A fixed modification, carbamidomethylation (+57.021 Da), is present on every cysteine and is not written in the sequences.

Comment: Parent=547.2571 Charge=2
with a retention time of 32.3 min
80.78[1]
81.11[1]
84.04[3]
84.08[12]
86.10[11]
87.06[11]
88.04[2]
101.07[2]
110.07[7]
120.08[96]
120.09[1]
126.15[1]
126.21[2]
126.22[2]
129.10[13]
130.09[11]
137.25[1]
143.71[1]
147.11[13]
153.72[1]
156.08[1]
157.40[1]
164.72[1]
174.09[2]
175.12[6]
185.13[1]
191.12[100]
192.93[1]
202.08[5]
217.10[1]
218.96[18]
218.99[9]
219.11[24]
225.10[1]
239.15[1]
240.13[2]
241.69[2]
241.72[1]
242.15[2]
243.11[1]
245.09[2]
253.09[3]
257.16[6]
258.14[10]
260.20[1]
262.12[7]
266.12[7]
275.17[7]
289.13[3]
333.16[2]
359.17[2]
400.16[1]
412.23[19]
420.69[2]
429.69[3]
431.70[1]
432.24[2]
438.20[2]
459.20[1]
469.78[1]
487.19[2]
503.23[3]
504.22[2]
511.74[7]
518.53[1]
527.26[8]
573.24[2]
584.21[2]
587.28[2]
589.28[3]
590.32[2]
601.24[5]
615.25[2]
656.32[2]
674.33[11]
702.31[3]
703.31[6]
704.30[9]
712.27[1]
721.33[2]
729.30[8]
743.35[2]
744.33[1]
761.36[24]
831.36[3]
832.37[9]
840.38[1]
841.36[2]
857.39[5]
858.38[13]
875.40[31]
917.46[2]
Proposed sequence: AFNSFDHQK (0.99)
Chemical formula: C49H68N14O15
Calculated mass: 1092.4989 Da
Matched intensity: 75%
Bonds covered: 8 of 8
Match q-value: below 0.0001
Fragment ions: {"147.11": "y1", "275.17": "y2", "412.23": "y3", "527.26": "y4", "674.33": "y5", "761.36": "y6", "875.40": "y7", "438.20": "y7^2", "511.74": "y8^2", "219.11": "b2", "333.16": "b3", "129.10": "y1-H2O", "130.09": "y1-NH3", "257.16": "y2-H2O", "258.14": "y2-NH3", "656.32": "y5-H2O", "743.35": "y6-H2O", "744.33": "y6-NH3", "857.39": "y7-H2O", "858.38": "y7-NH3", "429.69": "y7-NH3^2", "503.23": "y8-NH3^2", "191.12": "a2", "174.09": "int(NS-CO)", "202.08": "int(NS)", "225.10": "int(DH-CO)", "253.09": "int(DH)", "262.12": "int(FN)", "266.12": "int(HQ)", "400.16": "int(FDH)", "487.19": "int(SFDH)", "84.04": "imm Q-NH3", "84.08": "imm K-NH3", "87.06": "imm N", "88.04": "imm D", "101.07": "imm Q", "110.07": "imm H", "120.08": "imm F"}

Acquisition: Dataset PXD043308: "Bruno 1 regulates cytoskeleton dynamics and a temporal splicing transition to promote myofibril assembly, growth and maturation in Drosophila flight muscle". Source organism: Drosophila melanogaster. Sample details: material: flight muscle. The protease here was trypsin. Instrument: Q Exactive HF; fragmentation: HCD.